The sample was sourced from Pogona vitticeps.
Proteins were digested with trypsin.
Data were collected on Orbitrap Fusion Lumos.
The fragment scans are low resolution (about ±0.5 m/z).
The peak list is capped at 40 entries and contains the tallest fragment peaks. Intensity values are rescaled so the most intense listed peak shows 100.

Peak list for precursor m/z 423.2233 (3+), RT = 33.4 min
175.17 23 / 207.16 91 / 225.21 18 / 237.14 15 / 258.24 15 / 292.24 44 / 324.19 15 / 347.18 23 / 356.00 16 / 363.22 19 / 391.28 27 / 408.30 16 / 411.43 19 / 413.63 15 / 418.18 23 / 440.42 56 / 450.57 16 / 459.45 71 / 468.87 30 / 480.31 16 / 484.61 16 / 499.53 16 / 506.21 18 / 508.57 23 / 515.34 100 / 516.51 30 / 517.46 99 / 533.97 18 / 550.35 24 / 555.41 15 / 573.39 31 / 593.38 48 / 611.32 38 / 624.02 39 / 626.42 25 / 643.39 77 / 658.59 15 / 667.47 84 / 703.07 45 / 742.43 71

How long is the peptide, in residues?
Peptide length = 12 residues.

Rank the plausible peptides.
AYPGHVQPATAR
Match confidence: 0.99
Could also be: none found

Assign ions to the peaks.
175.17 [y1] | 347.18 [y3] | 418.18 [y4] | 515.34 [y5] | 258.24 [y5^2] | 643.39 [y6] | 742.43 [y7] | 440.42 [y8^2] | 468.87 [y9^2] | 517.46 [y10^2] | 207.16 [a2] | 516.51 [y5 13C]